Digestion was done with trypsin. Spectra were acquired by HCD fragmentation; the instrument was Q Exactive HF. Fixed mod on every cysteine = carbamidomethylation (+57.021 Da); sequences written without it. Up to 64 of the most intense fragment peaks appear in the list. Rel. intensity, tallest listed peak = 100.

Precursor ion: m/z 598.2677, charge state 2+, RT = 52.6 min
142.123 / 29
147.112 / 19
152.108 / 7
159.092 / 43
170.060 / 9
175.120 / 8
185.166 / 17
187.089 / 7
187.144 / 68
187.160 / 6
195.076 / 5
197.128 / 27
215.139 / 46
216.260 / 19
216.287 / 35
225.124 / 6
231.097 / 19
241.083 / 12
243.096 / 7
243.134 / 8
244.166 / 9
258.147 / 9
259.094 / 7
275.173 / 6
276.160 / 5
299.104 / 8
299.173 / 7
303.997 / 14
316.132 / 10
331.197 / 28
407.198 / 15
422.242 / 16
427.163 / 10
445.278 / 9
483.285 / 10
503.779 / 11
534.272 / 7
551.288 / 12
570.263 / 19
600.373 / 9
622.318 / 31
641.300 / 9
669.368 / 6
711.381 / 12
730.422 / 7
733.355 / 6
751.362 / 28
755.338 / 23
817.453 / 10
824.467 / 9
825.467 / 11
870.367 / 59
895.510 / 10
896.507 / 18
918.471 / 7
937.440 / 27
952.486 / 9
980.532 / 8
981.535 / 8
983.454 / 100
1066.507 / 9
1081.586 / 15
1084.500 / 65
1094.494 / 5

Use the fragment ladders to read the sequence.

Converting the precursor at m/z 598.2677 (2+) to neutral mass gives 1194.521 Da.

y series, reading in from the C-terminus, initial value water plus a proton (19.018):
y1 147.112: +128.094 = K
y2 275.173: +128.061 = Q
y3 422.242: +147.069 = F
y4 551.288: +129.046 = E
y5 622.318: +71.030 = A
y6 751.362: +129.044 = E
y7 937.440: +186.078 = W
From the final y ion to the full peptide (MH+): 258.09 = perhaps E + E

So far the sequence reads <258.09>WEAEFQK, with masses in place of the unread parts.

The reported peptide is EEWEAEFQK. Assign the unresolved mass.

The gap of 258.09 is EE, calculated 258.085.
The peptide's calculated mass is 1194.519 Da.

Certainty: 99%
Marked peaks:
  147.112 y(1)
  275.173 y(2)
  422.242 y(3)
  551.288 y(4)
  622.318 y(5)
  751.362 y(6)
  937.440 y(7)
  259.094 b(2)
  258.147 y(2)-NH3
  733.355 y(6)-H2O
  241.083 b(2)-H2O
  427.163 b(3)-H2O
  231.097 a(2)
  159.092 imm. W